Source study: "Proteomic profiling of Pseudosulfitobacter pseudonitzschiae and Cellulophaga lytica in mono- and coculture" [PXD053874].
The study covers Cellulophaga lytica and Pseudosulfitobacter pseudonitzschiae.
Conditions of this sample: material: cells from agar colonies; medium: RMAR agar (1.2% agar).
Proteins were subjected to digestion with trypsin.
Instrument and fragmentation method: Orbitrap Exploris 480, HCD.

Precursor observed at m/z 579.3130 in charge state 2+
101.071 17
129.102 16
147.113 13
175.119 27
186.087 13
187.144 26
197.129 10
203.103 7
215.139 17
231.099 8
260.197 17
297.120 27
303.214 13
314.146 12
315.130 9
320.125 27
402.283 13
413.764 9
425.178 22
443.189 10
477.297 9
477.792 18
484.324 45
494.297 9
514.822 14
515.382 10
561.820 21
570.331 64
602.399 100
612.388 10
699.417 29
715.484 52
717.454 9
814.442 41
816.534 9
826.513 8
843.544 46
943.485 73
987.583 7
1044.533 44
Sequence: ITEDSQPIVR
Chance of being right: 0.99
PTMs: none
Calculated monoisotopic mass: 1156.6088 Da
Error: +2.3 ppm
Bond coverage: 7 of 9
Taxon: Cellulophaga lytica
Precursor neutral mass: 1156.611 Da
Peak assignments:
101.071 17 imm Q
129.102 16 none
147.113 13 none
175.119 27 y1
186.087 13 none
187.144 26 a2
197.129 10 b2-H2O
203.103 7 none
215.139 17 b2
231.099 8 none
260.197 17 none
297.120 27 none
303.214 13 none
314.146 12 none
315.130 9 none
320.125 27 none
402.283 13 none
413.764 9 none
425.178 22 none
443.189 10 none
477.297 9 none
477.792 18 none
484.324 45 y4
494.297 9 none
514.822 14 none
515.382 10 none
561.820 21 none
570.331 64 none
602.399 100 none
612.388 10 y5
699.417 29 y6
715.484 52 none
717.454 9 none
814.442 41 y7
816.534 9 none
826.513 8 none
843.544 46 none
943.485 73 y8
987.583 7 none
1044.533 44 y9
Probably mixed in: EGQQISLVKR, 2+, precursor 579.34. Ions: 303.214 = y2, 315.130 = b3, 402.283 = y3, 443.189 = b4, 602.399 = y5, 715.484 = y6, 843.544 = y7